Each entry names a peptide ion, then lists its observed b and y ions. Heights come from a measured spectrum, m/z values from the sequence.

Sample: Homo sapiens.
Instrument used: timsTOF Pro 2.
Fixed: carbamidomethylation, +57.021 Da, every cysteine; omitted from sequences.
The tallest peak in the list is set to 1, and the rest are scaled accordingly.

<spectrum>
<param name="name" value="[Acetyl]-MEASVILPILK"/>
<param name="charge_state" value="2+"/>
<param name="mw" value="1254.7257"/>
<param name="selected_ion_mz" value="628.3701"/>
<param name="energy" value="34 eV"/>
<mass>303.101 374.138 461.170 470.334 560.238 583.418 673.323 696.502 786.407 795.570 882.602 953.639 1082.682</mass>
<height>0.55 0.20 0.69 0.69 1.00 0.53 0.85 0.60 0.29 0.81 0.45 0.45 0.27</height>
<label>"b2" "b3" "b4" "y4" "b5" "y5" "b6" "y6" "b7" "y7" "y8" "y9" "y10"</label>
</spectrum>

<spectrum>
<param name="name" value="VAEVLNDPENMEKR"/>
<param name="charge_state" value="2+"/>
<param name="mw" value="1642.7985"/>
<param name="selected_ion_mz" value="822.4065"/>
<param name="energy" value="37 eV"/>
<mass>399.224 512.308 563.297 677.340 741.378 903.435 967.473 1018.462 1132.505 1212.557 1245.589</mass>
<height>0.60 1.00 0.27 0.56 0.15 0.60 0.24 0.72 0.60 0.32 0.34</height>
<label>"b4" "b5" "y4" "y5" "b7" "y7" "b9" "y8" "y9" "b11" "y10"</label>
</spectrum>

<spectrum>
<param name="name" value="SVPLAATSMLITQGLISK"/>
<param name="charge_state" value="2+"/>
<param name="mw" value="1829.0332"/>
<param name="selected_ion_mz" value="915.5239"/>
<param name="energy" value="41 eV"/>
<mass>234.145 284.160 347.229 397.245 460.313 468.282 517.334 539.319 640.366 645.393 727.398 746.441 858.439 859.525 971.523 972.609 1084.607 1103.649 1185.655 1190.681 1291.729 1362.766 1433.803</mass>
<height>0.40 0.24 0.53 0.08 0.24 0.43 0.24 0.38 0.46 0.85 1.00 0.95 0.35 0.88 0.41 0.57 0.38 0.07 0.19 0.56 0.31 0.38 0.35</height>
<label>"y2" "b3" "y3" "b4" "y4" "b5" "y5" "b6" "b7" "y6" "b8" "y7" "b9" "y8" "b10" "y9" "b11" "y10" "b12" "y11" "y12" "y13" "y14"</label>
</spectrum>

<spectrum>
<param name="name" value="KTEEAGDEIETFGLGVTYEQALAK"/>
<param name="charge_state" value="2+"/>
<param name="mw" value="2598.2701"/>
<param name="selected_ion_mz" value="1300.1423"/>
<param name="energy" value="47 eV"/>
<mass>488.235 559.272 731.321 860.363 1102.490 1203.538</mass>
<height>1.00 0.64 0.88 0.36 0.45 0.73</height>
<label>"b4" "b5" "b7" "b8" "b10" "b11"</label>
</spectrum>

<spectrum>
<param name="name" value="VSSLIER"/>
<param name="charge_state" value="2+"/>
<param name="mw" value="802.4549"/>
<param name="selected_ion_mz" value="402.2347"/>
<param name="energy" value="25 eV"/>
<mass>274.140 304.162 387.224 417.246 530.330 617.362 704.394</mass>
<height>0.12 0.13 0.16 0.17 0.20 0.53 1.00</height>
<label>"b3" "y2" "b4" "y3" "y4" "y5" "y6"</label>
</spectrum>

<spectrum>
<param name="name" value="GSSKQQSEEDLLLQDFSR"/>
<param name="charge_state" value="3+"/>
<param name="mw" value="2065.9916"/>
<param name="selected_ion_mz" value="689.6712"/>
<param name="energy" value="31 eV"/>
<mass>524.246 538.728 595.270 651.812 652.305 708.354 726.354 765.389 878.473 903.431 918.460 991.557 1189.533 1302.617</mass>
<height>0.46 0.78 0.73 0.74 0.41 0.40 1.00 0.37 0.52 0.25 0.38 0.36 0.35 0.41</height>
<label>"y4" "b10 2+" "b11 2+" "b12 2+" "y5" "b13 2+" "y12 2+" "y6" "y7" "b16 2+" "y15 2+" "y8" "b11" "b12"</label>
</spectrum>

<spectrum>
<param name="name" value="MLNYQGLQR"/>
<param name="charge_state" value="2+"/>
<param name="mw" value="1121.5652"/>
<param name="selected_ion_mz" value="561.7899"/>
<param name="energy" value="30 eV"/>
<mass>245.132 303.178 359.175 416.262 473.283 522.238 601.342 650.297 707.318 764.405 820.402 878.448 948.461 991.532</mass>
<height>0.07 0.07 0.15 0.03 0.27 0.05 0.43 0.04 0.05 0.46 0.02 1.00 0.07 0.07</height>
<label>"b2" "y2" "b3" "y3" "y4" "b4" "y5" "b5" "b6" "y6" "b7" "y7" "b8" "y8"</label>
</spectrum>

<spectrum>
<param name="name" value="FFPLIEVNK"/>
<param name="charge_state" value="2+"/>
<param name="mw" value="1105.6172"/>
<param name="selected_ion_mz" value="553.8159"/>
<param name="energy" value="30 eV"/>
<mass>261.156 295.144 360.224 392.197 489.267 602.351 715.435 812.488 959.556</mass>
<height>0.09 0.08 0.13 0.08 0.12 0.26 0.40 1.00 0.04</height>
<label>"y2" "b2" "y3" "b3" "y4" "y5" "y6" "y7" "y8"</label>
</spectrum>

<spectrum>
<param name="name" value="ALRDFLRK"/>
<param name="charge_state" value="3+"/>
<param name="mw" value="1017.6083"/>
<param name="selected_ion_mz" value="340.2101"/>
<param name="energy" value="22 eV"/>
<mass>228.632 282.187 303.214 341.230 416.298 417.751 436.759 456.257 474.293 563.366 603.325 678.393 716.409</mass>
<height>0.32 0.30 0.13 0.23 0.29 0.25 0.26 0.43 1.00 0.15 0.15 0.26 0.14</height>
<label>"b4 2+" "y4 2+" "y2" "b3" "y3" "y6 2+" "b7 2+" "b4" "y7 2+" "y4" "b5" "y5" "b6"</label>
</spectrum>